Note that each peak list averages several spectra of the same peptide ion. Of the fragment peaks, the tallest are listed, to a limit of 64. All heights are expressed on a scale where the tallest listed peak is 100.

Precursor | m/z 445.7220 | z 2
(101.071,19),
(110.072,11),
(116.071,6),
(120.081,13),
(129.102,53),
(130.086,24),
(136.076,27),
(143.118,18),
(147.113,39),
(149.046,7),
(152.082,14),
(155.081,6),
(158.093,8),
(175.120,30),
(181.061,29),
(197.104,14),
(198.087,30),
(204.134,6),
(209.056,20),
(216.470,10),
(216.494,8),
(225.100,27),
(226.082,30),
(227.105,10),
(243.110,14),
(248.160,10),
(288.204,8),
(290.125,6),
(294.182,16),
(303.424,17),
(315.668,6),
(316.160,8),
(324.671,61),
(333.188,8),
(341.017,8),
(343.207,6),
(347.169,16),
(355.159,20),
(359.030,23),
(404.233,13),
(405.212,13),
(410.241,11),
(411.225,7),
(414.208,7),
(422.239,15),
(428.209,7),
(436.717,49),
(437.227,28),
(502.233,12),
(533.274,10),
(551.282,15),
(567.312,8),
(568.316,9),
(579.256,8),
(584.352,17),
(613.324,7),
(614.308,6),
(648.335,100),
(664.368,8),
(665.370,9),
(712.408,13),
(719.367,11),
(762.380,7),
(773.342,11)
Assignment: QNPEQFK
ID confidence: 0.99
Other possibilities: none close
Intensity explained: 54%; Bonds covered: 6 of 6; Source protein: Poly-beta-1,6-N-acetyl-D-glucosamine N-deacetylase (pgaB, P75906); Location: 498-504; Taxon: Escherichia coli; Order not shown by the fragments: none
Matched peaks:
- 101.071: a(1)
- 120.081: imm. F
- 129.102: y(1)-18
- 130.086: y(1)-17
- 147.113: y(1)
- 225.100: b(2)-18
- 226.082: b(2)-17
- 227.105: int(PE)
- 243.110: b(2)
- 294.182: y(2)
- 315.668: y(5)-18^2
- 316.160: y(5)-17^2
- 324.671: y(5)^2
- 355.159: int(PEQ)
- 404.233: y(3)-18
- 405.212: y(3)-17
- 422.239: y(3)
- 436.717: p-18^2
- 502.233: int(PEQF)
- 533.274: y(4)-18
- 551.282: y(4)
- 579.256: b(5)-18
- 648.335: y(5)
- 762.380: y(6)

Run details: Source species: Escherichia coli. Fragmentation was carried out by HCD.